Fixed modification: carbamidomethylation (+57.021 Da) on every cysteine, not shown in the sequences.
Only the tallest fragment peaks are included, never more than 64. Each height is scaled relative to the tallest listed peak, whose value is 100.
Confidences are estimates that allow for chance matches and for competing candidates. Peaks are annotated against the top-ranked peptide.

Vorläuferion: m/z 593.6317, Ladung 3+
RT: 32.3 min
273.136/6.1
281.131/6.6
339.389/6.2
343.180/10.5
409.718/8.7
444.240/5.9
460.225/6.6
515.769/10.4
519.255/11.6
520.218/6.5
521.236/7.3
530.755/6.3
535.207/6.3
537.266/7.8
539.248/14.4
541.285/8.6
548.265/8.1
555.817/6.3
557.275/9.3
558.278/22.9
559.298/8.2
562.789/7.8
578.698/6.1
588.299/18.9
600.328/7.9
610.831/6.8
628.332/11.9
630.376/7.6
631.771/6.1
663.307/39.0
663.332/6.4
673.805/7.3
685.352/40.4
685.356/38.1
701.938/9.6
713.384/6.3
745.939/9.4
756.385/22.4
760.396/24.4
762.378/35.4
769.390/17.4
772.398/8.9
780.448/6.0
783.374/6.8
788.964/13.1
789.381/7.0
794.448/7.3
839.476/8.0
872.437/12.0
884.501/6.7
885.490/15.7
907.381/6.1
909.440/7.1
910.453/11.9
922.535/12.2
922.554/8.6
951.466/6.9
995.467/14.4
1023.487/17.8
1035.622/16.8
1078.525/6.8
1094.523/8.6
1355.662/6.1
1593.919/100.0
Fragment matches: 343.180 [y7²⁺]; 539.248 [b9-NH3²⁺]; 588.299 [y6]; 663.307 [b5]; 685.352 [y7]; 756.385 [y8]; 762.378 [b6]; 909.440 [b7]; 1023.487 [b8]; 1094.523 [b9]
Potential peptides:
#1 VRYEN[Deamidated]VFNAPADAPSK, probability 0.85
Mods: deamidation on N5; Molecular formula: C79H119N21O26; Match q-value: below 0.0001; Taxon: Chryseobacterium nematophagum; Precursor neutral mass: 1777.873 Da; Residues whose order the peaks leave open: V1-N5, A11-K16

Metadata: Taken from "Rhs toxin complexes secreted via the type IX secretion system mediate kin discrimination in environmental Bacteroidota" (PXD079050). The sample is from Chryseobacterium nematophagum. Sample details: material: culture supernatant (secreted proteins); genotype: wild type; time: overnight culture; extract: TCA precipitation. Cleaved with trypsin. Instrument = timsTOF HT.